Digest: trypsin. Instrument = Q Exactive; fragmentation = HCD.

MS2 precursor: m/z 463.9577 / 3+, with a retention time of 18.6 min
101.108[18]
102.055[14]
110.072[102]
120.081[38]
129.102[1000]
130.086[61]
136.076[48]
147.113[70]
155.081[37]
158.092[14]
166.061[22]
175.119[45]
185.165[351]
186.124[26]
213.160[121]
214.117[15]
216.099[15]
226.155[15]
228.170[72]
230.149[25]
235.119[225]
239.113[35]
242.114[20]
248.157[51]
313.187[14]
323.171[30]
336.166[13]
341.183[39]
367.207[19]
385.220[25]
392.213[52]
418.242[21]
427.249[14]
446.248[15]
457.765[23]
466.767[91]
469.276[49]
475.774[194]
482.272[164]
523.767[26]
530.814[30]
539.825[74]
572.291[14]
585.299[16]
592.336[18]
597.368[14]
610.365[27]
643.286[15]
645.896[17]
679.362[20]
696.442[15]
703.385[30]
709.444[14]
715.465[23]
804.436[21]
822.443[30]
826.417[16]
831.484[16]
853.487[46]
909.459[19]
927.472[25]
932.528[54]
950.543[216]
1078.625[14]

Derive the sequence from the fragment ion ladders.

Precursor m/z = 463.9577, charge = 3+, neutral mass = 1388.851 Da.

For the y series, read from the C-terminus and start from water plus a proton (19.018):
y1 147.113: +128.095 = K
y2 248.157: +101.044 = T
y3 385.220: +137.063 = H
y4 482.272: +97.052 = P
y5 610.365: +128.093 = K
y6 709.444: +99.079 = V
y8 853.487: +144.043 = a gap (could be G + S, in either order)
y9 950.543: +97.056 = P
y10 1078.625: +128.082 = K
Gap between the last y ion and the whole peptide (MH+): 311.23 = an unresolved gap

So far the sequence reads {311.23}KP{144.043}VKPHTK, with masses in place of the unread parts.

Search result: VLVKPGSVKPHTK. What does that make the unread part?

VLV accounts for the 311.23 gap (calc. 311.221).
GS accounts for the 144.043 gap (calc. 144.053).
Calculated mass 1388.850 Da; observed 1388.851 Da.

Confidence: 99%
Fragment ions:
m/z 101.11: imm K
m/z 110.07: imm H
m/z 129.10: y1-H2O+
m/z 130.09: y1-NH3+
m/z 147.11: y1+
m/z 155.08: int. PG
m/z 185.17: a2+
m/z 213.16: b2+
m/z 226.16: int. KP
m/z 228.17: int. VK
m/z 230.15: y2-H2O+
m/z 235.12: int. PH
m/z 239.11: int. HT
m/z 242.11: int. PGS
m/z 248.16: y2+
m/z 336.17: int. PHT
m/z 341.18: int. PGSV
m/z 367.21: y3-H2O+
m/z 385.22: y3+
m/z 418.24: y8-H2O++
m/z 427.25: y8++
m/z 466.77: y9-H2O++
m/z 469.28: int. PGSVK
m/z 475.77: y9++
m/z 482.27: y4+
m/z 530.81: y10-H2O++
m/z 539.83: y10++
m/z 610.37: y5+
m/z 645.90: y12++
m/z 709.44: y6+
m/z 853.49: y8+
m/z 932.53: y9-H2O+
m/z 950.54: y9+
m/z 1078.63: y10+